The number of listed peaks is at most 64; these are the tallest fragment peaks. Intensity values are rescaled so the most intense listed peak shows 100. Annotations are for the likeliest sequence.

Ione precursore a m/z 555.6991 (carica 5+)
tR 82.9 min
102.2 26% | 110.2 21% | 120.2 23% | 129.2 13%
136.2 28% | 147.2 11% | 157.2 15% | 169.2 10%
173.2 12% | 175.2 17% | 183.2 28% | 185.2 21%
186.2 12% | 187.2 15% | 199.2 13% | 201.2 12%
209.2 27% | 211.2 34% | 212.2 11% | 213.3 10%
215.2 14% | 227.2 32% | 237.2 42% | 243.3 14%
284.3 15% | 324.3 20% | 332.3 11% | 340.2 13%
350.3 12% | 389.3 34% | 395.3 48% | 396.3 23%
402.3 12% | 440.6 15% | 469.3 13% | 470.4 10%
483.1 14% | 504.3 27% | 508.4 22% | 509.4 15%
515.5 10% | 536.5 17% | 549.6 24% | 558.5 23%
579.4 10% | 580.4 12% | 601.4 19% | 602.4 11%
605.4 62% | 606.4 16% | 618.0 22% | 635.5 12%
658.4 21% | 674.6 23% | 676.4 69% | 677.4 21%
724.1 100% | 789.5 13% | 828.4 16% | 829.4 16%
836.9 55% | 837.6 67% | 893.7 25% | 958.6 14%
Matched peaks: b12^2+ = 724.1 | y6 = 676.4 | y5 = 605.4 | b14^2+ = 836.9 | y7^2+ = 395.3 | b2 = 237.2 | y3 = 389.3 | imm Y = 136.2 | a2 = 209.2 | y4 = 504.3 | b15^2+ = 893.7 | b11^2+ = 674.6 | b10^2+ = 618.0 | y6 isotope = 677.4 | y6-H2O = 658.4 | y1 = 175.2 | b9^2+ = 536.5 | y5 isotope = 606.4 | y1-H2O = 157.2 | y7 = 789.5 | b5 = 580.4 | b3 = 350.3 | b3-H2O = 332.3
Candidate: HVITEEKPHYIVPEIEAIATDTLR (prob. 99%)
Mods: none; Matched intensity: 50%; Bond coverage: 15 of 23; Order taken from the database: H1-V2, T4-E5, E6-H9, P13-E14, E16-A17, T22-L23

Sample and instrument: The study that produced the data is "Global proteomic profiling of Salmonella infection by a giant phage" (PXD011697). Experimental condition: organism: Salmonella enterica serovar Typhimurium; material: cells; medium: M9CA medium with glucose. Peptides were produced with trypsin as the protease. Acquired on Orbitrap Fusion Lumos. Fragment masses are of low resolution, good to about 0.5 m/z.